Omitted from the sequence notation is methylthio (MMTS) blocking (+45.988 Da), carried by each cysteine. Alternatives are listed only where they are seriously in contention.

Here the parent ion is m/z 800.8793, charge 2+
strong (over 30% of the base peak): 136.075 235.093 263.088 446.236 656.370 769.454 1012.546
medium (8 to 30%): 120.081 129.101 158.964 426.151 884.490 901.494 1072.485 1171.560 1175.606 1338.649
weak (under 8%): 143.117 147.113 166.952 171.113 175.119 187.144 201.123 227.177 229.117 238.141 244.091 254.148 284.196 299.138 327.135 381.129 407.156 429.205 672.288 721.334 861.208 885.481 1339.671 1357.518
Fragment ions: 175.119 -> y1 +R, 446.236 -> y4 +PSS, 656.370 -> y6 +PL, 769.454 -> y7 +L, 884.490 -> y8 +D, 1012.546 -> y9 +Q, 1175.606 -> y10 +Y, 1338.649 -> y11 +Y, 263.088 -> b2 +CI, 426.151 -> b3 +Y, 429.205 -> y4-NH3, 235.093 -> a2, 201.123 -> int DL-CO, 229.117 -> int DL, 244.091 -> int QD, 299.138 -> int YY-CO, 327.135 -> int YY, 407.156 -> int YQD, 136.075 -> immonium Y
Hits:
1. CIYYQDLPLPSSR (prob. 99%)
Chemical formula: C71H109N17O21S2 | Theoretical neutral mass: 1599.7425 Da | Bonds covered: 8 of 12 | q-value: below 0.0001 | Source protein: Translation initiation factor eIF2B subunit epsilon (GCD6, P32501) | Protein's organism: Saccharomyces cerevisiae | Precursor neutral mass: 1599.744 Da | Order not shown by the fragments: C1-I2, P8-L9, P10-S12

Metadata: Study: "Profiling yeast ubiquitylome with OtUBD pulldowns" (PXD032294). Material from Saccharomyces cerevisiae was analysed. Sample conditions: material: whole cell lysate, affinity pulldown eluate; medium: YPD; time: mid-exponential phase. Enzyme used for proteolysis: trypsin. The instrument in this experiment was Q Exactive.